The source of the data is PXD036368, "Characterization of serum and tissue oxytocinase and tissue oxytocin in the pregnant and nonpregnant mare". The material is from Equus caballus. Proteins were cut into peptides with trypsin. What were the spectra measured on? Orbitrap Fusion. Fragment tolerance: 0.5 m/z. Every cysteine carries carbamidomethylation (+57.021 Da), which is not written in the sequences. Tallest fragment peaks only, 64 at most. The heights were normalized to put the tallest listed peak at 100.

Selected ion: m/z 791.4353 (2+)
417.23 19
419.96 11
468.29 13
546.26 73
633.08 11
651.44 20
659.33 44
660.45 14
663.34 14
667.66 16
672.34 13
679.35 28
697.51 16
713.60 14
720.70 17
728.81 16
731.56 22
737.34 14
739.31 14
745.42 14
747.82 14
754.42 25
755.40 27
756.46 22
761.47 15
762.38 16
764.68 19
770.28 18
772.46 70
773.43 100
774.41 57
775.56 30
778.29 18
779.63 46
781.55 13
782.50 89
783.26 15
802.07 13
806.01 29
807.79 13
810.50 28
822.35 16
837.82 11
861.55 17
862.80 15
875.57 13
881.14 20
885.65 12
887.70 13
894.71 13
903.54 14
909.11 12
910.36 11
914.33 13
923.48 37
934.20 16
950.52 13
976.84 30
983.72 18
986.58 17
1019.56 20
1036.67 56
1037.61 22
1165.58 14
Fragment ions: 417.23: y4+ | 468.29: b5+ | 546.26: y5+ | 659.33: y6+ | 660.45: y6+ isotope | 679.35: b7-H2O+ | 754.42: y7-H2O+ | 755.40: y7-NH3+ | 772.46: y7+ | 782.50: precursor-H2O++ | 810.50: b8+ | 885.65: y8+ | 923.48: b9+ | 986.58: y9+ | 1019.56: b10-NH3+ | 1036.67: b10+ | 1037.61: b10+ isotope | 1165.58: b11+
Likeliest peptide: (pyro)-QAALTQTLLIENGAR (confidence 0.99)
PTMs: cyclisation to pyroglutamate on the N-terminus
Elemental formula: C68H116N20O23
Monoisotopic mass: 1580.8522 Da
Precursor error: +2.4 ppm
Share of listed intensity explained: 40%
Stretches of unproven order: Q1-T5, N12-R15